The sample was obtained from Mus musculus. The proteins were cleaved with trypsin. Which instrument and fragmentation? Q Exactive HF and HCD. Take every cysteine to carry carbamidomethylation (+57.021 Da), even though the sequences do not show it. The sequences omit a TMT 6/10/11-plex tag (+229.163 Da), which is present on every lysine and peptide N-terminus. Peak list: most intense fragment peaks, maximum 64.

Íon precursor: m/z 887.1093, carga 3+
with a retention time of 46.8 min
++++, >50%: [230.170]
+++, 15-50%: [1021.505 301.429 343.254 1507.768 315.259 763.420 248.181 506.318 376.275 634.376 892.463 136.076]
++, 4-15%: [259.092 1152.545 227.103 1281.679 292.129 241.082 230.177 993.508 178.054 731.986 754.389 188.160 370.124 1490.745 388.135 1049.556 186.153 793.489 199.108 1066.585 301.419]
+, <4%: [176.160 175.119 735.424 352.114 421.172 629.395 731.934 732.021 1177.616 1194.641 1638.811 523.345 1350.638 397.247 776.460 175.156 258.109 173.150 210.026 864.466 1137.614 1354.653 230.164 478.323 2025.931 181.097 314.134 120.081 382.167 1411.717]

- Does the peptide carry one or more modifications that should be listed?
  No.

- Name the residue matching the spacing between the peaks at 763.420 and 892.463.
  Gap of 129.043 observed, consistent with residue mass 129.043 for glutamate (E).

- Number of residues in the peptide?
  It contains 19 residues.

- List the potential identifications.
  1. IYQEEEMPESGAGSEFNRK - 99%

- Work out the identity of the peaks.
  120.081 (immonium F); 136.076 (immonium Y); 199.108 (PE-CO internal); 227.103 (PE internal); 230.170 (intact tag); 241.082 (EE-H2O internal); 258.109 (QE internal); 259.092 (EE internal); 292.129 (YQ internal); 314.134 (PES internal); 315.259 (a1); 343.254 (b1); 370.124 (EEE-H2O internal); 376.275 (y1); 388.135 (EEE internal); 397.247 (y4^2+); 421.172 (YQE internal); 478.323 (a2); 506.318 (b2); 629.395 (y3-NH3); 634.376 (b3); 735.424 (a4); 754.389 (y12^2+); 763.420 (b4); 776.460 (y4-NH3); 793.489 (y4); 864.466 (a5); 892.463 (b5); 993.508 (a6); 1021.505 (b6); 1049.556 (y7-NH3); 1066.585 (y7); 1137.614 (y8); 1152.545 (b7); 1177.616 (y9-NH3); 1194.641 (y9); 1281.679 (y10); 1490.745 (y12-NH3); 1507.768 (y12); 1638.811 (y13); 2025.931 (y16)

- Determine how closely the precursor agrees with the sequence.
  That is an error of +2.2 ppm, since the calculated m/z is 887.1073.

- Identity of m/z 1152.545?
  The peak at m/z 1152.545 belongs to b7, i.e. the first 7 residues (IYQEEEM), charge 1+.

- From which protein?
  General transcription factor IIF subunit 1 (Gtf2f1, Q3THK3), residues 56 to 74.

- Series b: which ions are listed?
  b1, b2, b3, b4, b5, b6 and b7.